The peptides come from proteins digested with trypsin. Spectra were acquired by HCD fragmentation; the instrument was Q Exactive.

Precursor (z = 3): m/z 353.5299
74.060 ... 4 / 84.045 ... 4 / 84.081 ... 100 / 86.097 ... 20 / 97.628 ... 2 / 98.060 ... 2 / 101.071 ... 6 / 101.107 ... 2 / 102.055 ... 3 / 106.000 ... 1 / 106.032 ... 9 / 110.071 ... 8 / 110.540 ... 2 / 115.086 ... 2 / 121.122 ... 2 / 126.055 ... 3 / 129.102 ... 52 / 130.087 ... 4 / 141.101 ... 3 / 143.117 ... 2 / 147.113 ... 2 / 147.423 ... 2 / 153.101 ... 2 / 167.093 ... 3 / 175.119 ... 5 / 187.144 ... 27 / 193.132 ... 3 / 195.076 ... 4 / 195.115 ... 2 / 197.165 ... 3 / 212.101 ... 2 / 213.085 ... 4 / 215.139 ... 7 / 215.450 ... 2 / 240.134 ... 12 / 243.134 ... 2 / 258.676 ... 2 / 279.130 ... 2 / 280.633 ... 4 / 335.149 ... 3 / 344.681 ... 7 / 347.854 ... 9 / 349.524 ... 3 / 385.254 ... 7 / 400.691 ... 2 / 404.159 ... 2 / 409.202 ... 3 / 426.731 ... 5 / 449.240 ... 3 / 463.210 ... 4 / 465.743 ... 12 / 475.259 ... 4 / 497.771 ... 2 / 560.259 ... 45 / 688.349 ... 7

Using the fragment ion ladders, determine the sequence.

The precursor sits at m/z 353.5299 with charge 3+, so the neutral mass is 1057.568 Da.

y series, C-terminal residue first, counted from water plus a proton (19.018):
y1 175.119: +156.101 = R
y2 335.149: +160.030 = C(+57.02)
y3 463.210: +128.061 = Q
y4 560.259: +97.049 = P
y5 688.349: +128.090 = K
What is left from the last y ion to MH+: 370.23 = a stretch that the mass alone does not identify

That gives [370.23]KPQC[Carbamidomethyl]R; these steps do not settle the rest.

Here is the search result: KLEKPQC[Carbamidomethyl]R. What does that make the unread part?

KLE accounts for the 370.23 gap (calc. 370.222).
Its calculated mass is 1057.570 Da, and the precursor gives 1057.568.

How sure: 0.99
Peak labels: 84.045 -> Imm-E-H2O | 84.081 -> Imm-K-NH3 | 86.097 -> Imm-L/I | 101.071 -> Imm-Q | 101.107 -> a1 | 102.055 -> Imm-E | 175.119 -> y1 | 280.633 -> y4++ | 335.149 -> y2 | 344.681 -> y5++ | 347.854 -> parent-NH3+++ | 400.691 -> y6-NH3++ | 409.202 -> y6++ | 463.210 -> y3 | 465.743 -> y7++ | 560.259 -> y4 | 688.349 -> y5